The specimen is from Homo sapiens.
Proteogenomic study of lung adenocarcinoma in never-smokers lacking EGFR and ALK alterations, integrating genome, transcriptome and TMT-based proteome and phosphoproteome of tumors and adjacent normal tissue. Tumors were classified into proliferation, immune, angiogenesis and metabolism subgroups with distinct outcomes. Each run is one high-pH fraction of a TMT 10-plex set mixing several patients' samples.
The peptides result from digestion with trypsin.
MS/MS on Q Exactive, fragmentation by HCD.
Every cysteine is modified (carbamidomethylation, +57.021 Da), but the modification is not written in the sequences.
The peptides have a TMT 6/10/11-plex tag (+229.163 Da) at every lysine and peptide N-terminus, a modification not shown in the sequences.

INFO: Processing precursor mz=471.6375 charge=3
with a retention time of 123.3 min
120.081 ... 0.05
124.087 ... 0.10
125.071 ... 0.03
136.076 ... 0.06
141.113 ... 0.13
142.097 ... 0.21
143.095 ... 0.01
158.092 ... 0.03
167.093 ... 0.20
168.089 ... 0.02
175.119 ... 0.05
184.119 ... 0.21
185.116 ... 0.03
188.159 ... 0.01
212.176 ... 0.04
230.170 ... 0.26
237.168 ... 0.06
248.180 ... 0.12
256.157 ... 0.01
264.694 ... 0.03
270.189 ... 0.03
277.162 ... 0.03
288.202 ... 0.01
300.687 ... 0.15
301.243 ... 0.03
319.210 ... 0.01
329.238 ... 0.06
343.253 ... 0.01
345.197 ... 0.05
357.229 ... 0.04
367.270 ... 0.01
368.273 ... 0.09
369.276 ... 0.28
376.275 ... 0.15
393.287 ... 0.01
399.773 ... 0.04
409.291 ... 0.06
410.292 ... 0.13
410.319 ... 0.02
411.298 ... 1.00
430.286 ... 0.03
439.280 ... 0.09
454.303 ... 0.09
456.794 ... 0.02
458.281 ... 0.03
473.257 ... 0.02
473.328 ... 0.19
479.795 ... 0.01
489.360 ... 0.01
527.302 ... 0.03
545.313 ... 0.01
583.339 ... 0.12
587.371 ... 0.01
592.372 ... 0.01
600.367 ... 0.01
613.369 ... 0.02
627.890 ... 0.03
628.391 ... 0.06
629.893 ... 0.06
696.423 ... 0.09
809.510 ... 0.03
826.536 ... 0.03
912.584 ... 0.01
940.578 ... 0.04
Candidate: VRDLLNPK [99%]
Modified residues: only the fixed ones
Precursor error: -0.7 ppm
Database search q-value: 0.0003
What each peak is: 230.17 whole tag | 237.17 y2 2+ | 300.69 b3 2+ | 301.24 a1 | 329.24 b1 | 357.23 b4 2+ | 376.28 y1 | 473.33 y2 | 583.34 b3-NH3 | 587.37 y3 | 600.37 b3 | 696.42 b4-NH3 | 809.51 b5-NH3 | 826.54 b5 | 912.58 a6 | 940.58 b6